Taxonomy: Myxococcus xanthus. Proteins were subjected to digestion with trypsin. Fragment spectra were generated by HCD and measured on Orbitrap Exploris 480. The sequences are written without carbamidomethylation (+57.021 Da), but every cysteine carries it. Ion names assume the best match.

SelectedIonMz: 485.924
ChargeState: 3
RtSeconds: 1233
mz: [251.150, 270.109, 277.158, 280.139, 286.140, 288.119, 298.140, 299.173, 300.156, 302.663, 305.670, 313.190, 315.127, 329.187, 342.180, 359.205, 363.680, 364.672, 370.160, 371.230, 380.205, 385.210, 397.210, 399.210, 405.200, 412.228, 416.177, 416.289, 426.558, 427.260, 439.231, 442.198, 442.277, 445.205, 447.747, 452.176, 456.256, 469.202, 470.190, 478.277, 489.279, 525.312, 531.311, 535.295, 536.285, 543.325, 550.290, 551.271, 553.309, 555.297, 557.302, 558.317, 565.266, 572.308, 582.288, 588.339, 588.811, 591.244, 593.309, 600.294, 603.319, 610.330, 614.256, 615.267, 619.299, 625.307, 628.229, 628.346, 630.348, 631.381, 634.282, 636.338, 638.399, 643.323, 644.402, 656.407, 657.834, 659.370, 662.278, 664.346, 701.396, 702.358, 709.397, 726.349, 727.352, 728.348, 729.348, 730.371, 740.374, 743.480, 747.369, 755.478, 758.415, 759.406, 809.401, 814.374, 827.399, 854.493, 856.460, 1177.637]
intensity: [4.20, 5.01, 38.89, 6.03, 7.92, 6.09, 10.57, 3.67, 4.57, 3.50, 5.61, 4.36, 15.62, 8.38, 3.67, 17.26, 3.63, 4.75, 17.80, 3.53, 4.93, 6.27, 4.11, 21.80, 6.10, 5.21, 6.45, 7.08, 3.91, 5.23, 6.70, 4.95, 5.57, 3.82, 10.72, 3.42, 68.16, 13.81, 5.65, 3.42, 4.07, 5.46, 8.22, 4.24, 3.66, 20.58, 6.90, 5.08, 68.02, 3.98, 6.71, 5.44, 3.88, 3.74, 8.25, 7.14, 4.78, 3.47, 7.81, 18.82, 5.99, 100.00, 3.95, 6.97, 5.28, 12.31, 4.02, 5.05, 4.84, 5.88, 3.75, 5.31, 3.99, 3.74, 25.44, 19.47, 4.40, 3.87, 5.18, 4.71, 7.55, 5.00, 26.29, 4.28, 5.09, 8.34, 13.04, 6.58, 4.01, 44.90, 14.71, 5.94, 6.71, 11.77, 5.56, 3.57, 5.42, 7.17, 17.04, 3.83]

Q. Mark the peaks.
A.
359.205 y3
456.256 y4
553.309 y5
277.158 y5²⁺
610.330 y6
305.670 y6²⁺
709.397 y7
856.460 y8
288.119 b3
416.177 b4
600.294 b6
747.369 b7
342.180 y3-NH3
439.231 y4-NH3
535.295 y5-H2O
536.285 y5-NH3
593.309 y6-NH3
270.109 b3-H2O
469.202 b5-H2O
470.190 b5-NH3
582.288 b6-H2O
729.348 b7-H2O
572.308 a6
315.127 int ADQ

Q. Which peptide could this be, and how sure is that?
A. TADQAIFVGPPPSR, 99%

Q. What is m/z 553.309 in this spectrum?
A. The annotation at m/z 553.309 is y5, which stands for the last 5 residues (PPPSR), charge 1+.